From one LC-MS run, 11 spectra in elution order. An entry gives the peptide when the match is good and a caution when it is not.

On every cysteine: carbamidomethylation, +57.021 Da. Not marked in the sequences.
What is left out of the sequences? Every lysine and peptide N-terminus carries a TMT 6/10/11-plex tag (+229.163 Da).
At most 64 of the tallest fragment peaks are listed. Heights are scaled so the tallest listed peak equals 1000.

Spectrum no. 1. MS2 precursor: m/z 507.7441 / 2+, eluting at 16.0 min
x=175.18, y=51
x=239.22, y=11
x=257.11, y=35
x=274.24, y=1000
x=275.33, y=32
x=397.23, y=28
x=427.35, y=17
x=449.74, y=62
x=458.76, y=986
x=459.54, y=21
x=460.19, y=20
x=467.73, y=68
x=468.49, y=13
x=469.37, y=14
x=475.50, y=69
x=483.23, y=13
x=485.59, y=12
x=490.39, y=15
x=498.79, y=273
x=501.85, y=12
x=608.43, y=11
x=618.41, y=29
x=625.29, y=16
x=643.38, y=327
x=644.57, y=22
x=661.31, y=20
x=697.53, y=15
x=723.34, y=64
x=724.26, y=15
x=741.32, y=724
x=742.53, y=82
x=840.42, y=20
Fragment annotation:
274.24	y2
458.76	precursor-H3PO4++
741.32	b5
643.38	b5-H3PO4
498.79	precursor-H2O++
723.34	b5-H2O
175.18	y1
257.11	y2-NH3
644.57	b5-H3PO4 13C
460.19	y4
840.42	b6
724.26	b5-H2O 13C
Best candidate: AS(ph)SADVR - about even; else ASS(ph)ADVR - less likely

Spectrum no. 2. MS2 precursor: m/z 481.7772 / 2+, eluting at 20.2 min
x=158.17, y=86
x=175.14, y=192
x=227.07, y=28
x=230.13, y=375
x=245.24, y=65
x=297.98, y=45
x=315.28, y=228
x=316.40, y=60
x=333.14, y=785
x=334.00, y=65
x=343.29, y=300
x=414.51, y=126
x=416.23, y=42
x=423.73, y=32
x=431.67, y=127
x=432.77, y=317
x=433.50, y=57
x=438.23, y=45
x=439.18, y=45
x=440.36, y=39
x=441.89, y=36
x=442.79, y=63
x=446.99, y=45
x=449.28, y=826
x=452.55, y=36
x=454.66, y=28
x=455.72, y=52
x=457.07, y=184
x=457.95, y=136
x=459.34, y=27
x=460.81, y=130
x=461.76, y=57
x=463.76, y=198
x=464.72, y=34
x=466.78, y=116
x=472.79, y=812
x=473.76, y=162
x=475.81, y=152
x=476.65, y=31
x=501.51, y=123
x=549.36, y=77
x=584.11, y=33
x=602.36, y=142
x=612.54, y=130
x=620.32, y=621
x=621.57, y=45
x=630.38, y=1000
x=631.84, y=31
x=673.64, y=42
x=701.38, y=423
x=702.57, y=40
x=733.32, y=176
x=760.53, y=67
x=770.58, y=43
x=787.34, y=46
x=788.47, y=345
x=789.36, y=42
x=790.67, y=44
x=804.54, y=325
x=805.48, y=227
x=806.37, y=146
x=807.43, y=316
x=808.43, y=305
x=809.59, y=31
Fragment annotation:
630.38	b4
472.79	precursor-H2O++
333.14	y3
620.32	y6
701.38	b5
788.47	b6
343.29	b1
315.28	a1
175.14	y1
602.36	a4 or y6-H2O
501.51	b3
158.17	y1-NH3
549.36	y5
245.24	y2-NH3
789.36	b6 13C
702.57	b5 13C
Best candidate: IASEASR - highly likely

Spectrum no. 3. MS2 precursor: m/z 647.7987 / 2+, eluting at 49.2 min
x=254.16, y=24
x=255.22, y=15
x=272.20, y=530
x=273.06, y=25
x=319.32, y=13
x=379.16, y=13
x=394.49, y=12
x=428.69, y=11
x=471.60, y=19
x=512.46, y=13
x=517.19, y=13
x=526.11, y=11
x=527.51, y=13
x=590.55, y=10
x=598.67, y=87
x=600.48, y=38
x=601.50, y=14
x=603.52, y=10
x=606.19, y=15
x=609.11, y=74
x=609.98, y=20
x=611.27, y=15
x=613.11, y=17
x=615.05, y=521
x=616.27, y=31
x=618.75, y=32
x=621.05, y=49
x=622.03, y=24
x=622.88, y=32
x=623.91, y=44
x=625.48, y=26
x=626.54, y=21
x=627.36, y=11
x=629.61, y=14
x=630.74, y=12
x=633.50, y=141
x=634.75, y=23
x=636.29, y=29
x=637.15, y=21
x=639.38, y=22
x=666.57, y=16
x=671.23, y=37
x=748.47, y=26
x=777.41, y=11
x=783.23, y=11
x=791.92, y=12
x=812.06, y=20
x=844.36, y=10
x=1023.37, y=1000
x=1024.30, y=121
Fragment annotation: none made
Best candidate: none found

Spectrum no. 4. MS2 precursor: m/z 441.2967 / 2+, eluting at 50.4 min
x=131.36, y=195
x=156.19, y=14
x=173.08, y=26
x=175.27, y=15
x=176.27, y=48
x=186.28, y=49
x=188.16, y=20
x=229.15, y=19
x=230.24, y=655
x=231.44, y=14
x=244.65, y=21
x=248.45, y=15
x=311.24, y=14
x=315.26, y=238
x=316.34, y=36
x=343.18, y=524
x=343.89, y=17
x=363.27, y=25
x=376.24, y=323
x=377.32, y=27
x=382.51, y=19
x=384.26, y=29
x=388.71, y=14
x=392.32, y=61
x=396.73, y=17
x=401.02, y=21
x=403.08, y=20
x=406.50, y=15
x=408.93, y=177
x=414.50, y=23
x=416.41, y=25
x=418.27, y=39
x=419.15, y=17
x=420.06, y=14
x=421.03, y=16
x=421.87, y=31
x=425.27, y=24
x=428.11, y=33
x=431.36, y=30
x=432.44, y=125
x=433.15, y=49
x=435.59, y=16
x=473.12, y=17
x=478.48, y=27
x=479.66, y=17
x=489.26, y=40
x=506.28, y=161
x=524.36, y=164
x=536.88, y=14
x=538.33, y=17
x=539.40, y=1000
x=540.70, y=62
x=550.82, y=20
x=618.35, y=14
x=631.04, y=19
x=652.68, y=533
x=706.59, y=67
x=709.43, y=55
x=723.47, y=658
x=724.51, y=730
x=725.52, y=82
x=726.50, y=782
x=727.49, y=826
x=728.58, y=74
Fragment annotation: none made
Best candidate: unknown

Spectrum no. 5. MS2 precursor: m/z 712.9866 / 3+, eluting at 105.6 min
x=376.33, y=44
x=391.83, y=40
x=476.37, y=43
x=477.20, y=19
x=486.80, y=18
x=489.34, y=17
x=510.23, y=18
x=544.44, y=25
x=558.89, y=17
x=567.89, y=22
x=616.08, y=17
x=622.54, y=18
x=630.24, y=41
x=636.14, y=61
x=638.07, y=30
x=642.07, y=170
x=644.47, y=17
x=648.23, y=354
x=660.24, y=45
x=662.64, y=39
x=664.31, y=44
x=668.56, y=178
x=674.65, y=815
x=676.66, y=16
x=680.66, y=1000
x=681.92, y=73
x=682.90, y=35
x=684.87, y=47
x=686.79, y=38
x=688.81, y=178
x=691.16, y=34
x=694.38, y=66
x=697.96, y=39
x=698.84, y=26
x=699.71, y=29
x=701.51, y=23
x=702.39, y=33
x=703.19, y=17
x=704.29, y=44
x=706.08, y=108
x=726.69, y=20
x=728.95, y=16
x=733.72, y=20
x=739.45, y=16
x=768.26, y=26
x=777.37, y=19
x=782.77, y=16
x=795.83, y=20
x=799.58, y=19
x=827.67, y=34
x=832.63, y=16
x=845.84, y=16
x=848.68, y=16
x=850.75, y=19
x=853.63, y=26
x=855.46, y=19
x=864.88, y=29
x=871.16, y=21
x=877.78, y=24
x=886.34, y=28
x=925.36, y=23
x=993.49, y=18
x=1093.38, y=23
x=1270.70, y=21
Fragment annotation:
680.66	precursor-H3PO4+++
674.65	y10++
668.56	y4-NH3 or y11-H3PO4++
376.33	y1
391.83	y5++
Best candidate: FYYSSGSS(ph)S(ph)PTHAK - about even; else FYYSSGS(ph)SS(ph)PTHAK - less likely; else FYYSS(ph)GSSS(ph)PTHAK - less likely; else FYYS(ph)SGSSS(ph)PTHAK - less likely

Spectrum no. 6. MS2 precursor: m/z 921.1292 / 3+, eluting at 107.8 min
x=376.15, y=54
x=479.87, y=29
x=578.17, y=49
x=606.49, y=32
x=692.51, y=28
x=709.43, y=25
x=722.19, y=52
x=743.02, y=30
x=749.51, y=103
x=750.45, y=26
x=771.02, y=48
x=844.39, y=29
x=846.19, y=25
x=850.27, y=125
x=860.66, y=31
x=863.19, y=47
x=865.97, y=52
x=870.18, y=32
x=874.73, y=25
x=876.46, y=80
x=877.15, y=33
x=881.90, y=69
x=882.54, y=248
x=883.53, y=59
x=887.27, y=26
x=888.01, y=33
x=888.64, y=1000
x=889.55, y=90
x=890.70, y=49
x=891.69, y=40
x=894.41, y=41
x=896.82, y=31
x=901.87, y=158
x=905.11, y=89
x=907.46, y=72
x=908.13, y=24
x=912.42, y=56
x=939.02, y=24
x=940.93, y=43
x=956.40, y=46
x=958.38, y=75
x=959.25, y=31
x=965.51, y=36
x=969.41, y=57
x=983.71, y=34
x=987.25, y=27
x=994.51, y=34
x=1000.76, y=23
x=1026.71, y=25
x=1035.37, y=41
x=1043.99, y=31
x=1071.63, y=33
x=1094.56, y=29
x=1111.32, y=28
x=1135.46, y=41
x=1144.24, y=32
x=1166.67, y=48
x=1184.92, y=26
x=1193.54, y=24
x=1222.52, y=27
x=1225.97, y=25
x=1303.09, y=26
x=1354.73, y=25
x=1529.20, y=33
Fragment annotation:
888.64	precursor-H3PO4+++
850.27	y6
749.51	b10-H3PO4++
907.46	b13-H3PO4++
376.15	y1
578.17	y3
956.40	b13++
1035.37	b15++
1222.52	y10
1193.54	b18++
Best candidate: KLEEALS(ph)TEGAEDTGNSDK - more likely than not; else KLEEALST(ph)EGAEDTGNSDK - less likely

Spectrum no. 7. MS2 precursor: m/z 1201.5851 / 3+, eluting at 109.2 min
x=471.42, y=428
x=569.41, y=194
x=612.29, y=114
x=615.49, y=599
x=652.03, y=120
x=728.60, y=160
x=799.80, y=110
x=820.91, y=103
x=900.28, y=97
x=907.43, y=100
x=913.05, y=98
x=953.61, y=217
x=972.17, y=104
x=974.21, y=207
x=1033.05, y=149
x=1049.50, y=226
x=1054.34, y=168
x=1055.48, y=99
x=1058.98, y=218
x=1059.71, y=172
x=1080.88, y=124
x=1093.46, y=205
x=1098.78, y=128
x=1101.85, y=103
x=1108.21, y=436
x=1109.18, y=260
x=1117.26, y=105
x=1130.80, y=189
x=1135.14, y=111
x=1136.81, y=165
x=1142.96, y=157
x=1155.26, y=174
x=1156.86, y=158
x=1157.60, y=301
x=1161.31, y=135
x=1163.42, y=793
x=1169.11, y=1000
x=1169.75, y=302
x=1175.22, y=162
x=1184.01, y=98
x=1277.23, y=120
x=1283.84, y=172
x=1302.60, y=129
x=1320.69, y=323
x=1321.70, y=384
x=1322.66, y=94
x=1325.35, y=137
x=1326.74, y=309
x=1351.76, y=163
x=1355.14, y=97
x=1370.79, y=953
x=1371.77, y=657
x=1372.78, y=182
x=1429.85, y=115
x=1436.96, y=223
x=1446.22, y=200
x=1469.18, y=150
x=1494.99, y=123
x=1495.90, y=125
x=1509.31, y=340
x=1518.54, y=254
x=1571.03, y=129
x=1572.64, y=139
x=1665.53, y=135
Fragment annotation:
1169.11	precursor-H3PO4+++
1370.79	y12
1371.77	y12 13C
615.49	y4
1108.21	b19-H2O++
471.42	b3-H3PO4
1320.69	b11-H3PO4
953.61	b7
1093.46	y20++
569.41	b3
728.60	y5
1469.18	y27++ or y28-H3PO4++
1571.03	y14
1494.99	b27++
799.80	y6
1117.26	b19++
1101.85	y9
1184.01	y21++
Best candidate: SAT(ph)PATDGRAT(ph)PATEESTVPATQSSALPAAK - less likely; else SAT(ph)PATDGRATPATEES(ph)TVPATQSSALPAAK - less likely; else SAT(ph)PATDGRATPATEEST(ph)VPATQSSALPAAK - less likely; else S(ph)ATPATDGRAT(ph)PATEESTVPATQSSALPAAK - less likely

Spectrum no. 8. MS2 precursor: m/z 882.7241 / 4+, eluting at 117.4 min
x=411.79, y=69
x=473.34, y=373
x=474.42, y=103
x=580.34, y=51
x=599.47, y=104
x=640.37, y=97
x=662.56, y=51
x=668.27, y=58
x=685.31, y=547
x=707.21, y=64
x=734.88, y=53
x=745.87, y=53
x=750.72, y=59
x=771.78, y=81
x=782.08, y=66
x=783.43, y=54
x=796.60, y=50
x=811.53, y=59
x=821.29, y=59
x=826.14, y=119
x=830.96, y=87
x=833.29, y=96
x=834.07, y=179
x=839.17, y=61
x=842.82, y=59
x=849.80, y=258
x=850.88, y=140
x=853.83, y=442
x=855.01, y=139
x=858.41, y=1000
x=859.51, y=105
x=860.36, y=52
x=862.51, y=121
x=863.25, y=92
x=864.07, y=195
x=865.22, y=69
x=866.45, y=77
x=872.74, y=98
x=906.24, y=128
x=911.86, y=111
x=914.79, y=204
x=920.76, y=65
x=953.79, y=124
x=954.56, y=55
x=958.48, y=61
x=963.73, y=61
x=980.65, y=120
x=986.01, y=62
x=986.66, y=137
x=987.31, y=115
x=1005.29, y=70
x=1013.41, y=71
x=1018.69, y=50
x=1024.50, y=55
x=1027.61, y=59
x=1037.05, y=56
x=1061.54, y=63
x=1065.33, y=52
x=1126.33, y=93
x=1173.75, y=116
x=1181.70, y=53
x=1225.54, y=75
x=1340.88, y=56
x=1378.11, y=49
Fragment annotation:
858.41	precursor-H3PO4++++
685.31	b12-H3PO4+++
473.34	y2
599.47	y4-H3PO4
474.42	y2 13C
640.37	y3
830.96	b16-H3PO4+++
958.48	b4
Best candidate: ELEKPMQSKPQS(ph)PVIQATAGS(ph)PK - about even; else ELEKPMQS(ph)KPQSPVIQATAGS(ph)PK - less likely

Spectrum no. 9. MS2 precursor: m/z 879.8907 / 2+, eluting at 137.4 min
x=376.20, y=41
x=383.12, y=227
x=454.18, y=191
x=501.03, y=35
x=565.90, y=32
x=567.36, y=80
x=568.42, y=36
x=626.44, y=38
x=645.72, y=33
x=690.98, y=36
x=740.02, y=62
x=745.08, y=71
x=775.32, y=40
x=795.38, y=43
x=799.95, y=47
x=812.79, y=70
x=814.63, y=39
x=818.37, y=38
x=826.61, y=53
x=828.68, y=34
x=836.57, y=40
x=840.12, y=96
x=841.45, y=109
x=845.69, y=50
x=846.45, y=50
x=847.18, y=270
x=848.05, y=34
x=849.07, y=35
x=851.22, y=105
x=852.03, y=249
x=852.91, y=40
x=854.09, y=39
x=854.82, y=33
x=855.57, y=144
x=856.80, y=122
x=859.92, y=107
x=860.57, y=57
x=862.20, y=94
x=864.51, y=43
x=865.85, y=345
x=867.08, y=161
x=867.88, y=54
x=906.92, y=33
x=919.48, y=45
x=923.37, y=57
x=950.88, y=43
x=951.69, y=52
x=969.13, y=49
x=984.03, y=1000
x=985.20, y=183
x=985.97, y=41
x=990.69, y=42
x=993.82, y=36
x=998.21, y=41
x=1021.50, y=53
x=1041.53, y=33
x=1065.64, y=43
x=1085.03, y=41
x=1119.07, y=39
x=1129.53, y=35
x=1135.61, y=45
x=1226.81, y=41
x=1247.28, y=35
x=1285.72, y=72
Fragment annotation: none made
Best candidate: none found

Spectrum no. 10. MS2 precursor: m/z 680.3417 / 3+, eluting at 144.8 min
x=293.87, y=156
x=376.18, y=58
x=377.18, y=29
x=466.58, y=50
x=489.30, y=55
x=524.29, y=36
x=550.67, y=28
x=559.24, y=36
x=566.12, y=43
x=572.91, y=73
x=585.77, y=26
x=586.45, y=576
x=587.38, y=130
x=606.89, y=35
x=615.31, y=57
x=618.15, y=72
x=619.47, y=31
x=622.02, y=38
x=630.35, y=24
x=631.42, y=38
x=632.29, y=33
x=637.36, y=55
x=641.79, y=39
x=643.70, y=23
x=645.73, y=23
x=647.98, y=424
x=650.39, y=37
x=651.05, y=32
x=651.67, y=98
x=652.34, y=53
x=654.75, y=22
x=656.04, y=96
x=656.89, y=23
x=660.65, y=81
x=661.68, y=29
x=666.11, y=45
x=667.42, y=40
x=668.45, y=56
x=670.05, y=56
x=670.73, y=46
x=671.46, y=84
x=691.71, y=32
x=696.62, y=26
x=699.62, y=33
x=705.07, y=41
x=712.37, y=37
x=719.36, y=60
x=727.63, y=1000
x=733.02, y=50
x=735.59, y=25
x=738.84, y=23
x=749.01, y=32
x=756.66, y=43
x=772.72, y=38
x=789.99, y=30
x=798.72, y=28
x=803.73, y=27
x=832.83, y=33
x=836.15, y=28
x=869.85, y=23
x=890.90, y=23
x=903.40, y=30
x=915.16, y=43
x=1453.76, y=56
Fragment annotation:
727.63	b11++
586.45	y3
647.98	precursor-H3PO4+++
293.87	y3++
587.38	y3 13C
651.67	y9-H2O++
660.65	y9++
719.36	b5
376.18	y1
1453.76	b11
489.30	y2
670.73	b10++
606.89	b9++
699.62	y4
696.62	y10++
630.35	b4-H2O
Best candidate: GPS(ph)PASCMDQLPIK - more likely than not; else GPSPAS(ph)CMDQLPIK - less likely

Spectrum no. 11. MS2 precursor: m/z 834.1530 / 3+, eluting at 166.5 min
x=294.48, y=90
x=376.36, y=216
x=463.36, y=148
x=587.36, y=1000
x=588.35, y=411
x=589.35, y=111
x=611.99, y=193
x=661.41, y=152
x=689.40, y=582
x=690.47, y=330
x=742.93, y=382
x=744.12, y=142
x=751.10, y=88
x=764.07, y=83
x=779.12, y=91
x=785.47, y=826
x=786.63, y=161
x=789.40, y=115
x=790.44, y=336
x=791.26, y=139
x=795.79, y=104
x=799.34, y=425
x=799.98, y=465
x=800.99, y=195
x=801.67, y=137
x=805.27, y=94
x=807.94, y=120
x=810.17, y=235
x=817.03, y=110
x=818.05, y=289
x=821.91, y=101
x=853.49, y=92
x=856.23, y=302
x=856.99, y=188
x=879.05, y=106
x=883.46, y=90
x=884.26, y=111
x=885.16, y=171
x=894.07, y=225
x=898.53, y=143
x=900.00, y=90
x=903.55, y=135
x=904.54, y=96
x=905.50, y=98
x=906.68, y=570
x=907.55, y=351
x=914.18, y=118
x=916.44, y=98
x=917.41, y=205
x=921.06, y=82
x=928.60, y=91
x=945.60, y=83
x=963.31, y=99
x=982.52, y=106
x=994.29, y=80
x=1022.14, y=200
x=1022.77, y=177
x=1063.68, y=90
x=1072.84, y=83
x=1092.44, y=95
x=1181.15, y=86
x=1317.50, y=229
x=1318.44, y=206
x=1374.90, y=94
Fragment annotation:
689.40	y4
906.68	b14++
799.34	b12++
742.93	b11++
790.44	y5
690.47	y4 13C
856.23	b13++
376.36	y1
611.99	b9++
1022.77	b7
661.41	b10++
791.26	y5 13C
903.55	y6
904.54	y6 13C
Best candidate: REPLPSLEAVYLITPSEK - highly likely

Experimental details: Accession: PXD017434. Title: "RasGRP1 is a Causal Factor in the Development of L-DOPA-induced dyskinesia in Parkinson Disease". Sample source (organism): Mus musculus. Striatum lysed in RIPA, acetone precipitated, reduced/alkylated, trypsin digested, TMT labelled and pooled; phosphopeptides enriched with Fe-NTA; nanoLC on PepMap C18 (240 min gradient), Orbitrap Fusion SPS-MS3. Recorded for this sample: material: striatum; treatment: L-DOPA; extract: phosphopeptide enrichment (Fe-NTA). Digest: trypsin. Note that the data were acquired on Orbitrap Fusion with CID fragmentation. Fragments were measured at unit resolution, so match them within 0.5 m/z.